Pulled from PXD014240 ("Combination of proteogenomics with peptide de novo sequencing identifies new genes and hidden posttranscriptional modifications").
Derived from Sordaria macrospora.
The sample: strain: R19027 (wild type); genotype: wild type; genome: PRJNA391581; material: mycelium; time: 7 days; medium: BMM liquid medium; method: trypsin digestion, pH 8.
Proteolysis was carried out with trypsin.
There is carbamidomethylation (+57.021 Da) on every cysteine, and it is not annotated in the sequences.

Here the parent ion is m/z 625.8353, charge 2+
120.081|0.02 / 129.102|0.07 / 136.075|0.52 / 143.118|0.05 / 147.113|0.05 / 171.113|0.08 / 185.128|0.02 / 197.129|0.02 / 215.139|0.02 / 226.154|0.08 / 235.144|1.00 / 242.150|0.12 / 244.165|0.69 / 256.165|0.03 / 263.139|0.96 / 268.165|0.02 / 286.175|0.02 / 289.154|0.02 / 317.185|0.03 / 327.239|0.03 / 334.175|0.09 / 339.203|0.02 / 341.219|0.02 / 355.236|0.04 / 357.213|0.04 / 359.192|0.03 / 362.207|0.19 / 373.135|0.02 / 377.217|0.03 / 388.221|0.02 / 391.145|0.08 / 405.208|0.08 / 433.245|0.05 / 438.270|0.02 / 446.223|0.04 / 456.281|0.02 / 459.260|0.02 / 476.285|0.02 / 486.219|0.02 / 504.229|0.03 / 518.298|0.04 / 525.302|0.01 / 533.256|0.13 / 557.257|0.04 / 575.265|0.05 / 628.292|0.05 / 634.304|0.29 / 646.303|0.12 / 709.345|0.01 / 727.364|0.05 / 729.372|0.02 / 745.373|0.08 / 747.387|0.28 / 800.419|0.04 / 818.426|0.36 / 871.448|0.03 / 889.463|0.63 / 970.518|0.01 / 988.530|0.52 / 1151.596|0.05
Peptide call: VYVAALTSSDPK
Probability correct: 0.99
Modified residues: none
Molecular formula: C56H91N13O19
Monoisotopic mass: 1249.6554 Da
Error: +0.5 ppm
Explained intensity: 88%
Bonds covered: 11 of 11
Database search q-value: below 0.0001
Protein: NAD-dependent epimerase/dehydratase domain-containing protein (SMACR_06898, A0A8S8ZZ93)
Residues: 275-286
Organism: Sordaria macrospora
Measured neutral mass: 1249.656 Da
Order not fixed by the main ion series: none
Ion assignments:
120.081|0.02 "?" / 129.102|0.07 "y_1-18" / 136.075|0.52 "Imm-Y" / 143.118|0.05 "int. VA-28" / 147.113|0.05 "y_1" / 171.113|0.08 "int. VA" / 185.128|0.02 "int. AL" / 197.129|0.02 "int. LT-18" / 215.139|0.02 "int. LT" / 226.154|0.08 "y_2-18" / 235.144|1.00 "a_2" / 242.150|0.12 "int. VAA" / 244.165|0.69 "y_2" / 256.165|0.03 "int. AAL" / 263.139|0.96 "b_2" / 268.165|0.02 "int. ALT-18" / 286.175|0.02 "int. ALT" / 289.154|0.02 "?" / 317.185|0.03 "?" / 327.239|0.03 "?" / 334.175|0.09 "int. YVA" / 339.203|0.02 "?" / 341.219|0.02 "?" / 355.236|0.04 "int. VAAL" / 357.213|0.04 "int. AALT" / 359.192|0.03 "y_3" / 362.207|0.19 "b_3" / 373.135|0.02 "?" / 377.217|0.03 "?" / 388.221|0.02 "?" / 391.145|0.08 "int. TSSD" / 405.208|0.08 "?" / 433.245|0.05 "b_4" / 438.270|0.02 "?" / 446.223|0.04 "y_4" / 456.281|0.02 "?" / 459.260|0.02 "?" / 476.285|0.02 "?" / 486.219|0.02 "?" / 504.229|0.03 "?" / 518.298|0.04 "?" / 525.302|0.01 "?" / 533.256|0.13 "y_5" / 557.257|0.04 "?" / 575.265|0.05 "?" / 628.292|0.05 "?" / 634.304|0.29 "y_6" / 646.303|0.12 "?" / 709.345|0.01 "?" / 727.364|0.05 "?" / 729.372|0.02 "y_7-18" / 745.373|0.08 "?" / 747.387|0.28 "y_7" / 800.419|0.04 "y_8-18" / 818.426|0.36 "y_8" / 871.448|0.03 "y_9-18" / 889.463|0.63 "y_9" / 970.518|0.01 "y_10-18" / 988.530|0.52 "y_10" / 1151.596|0.05 "y_11"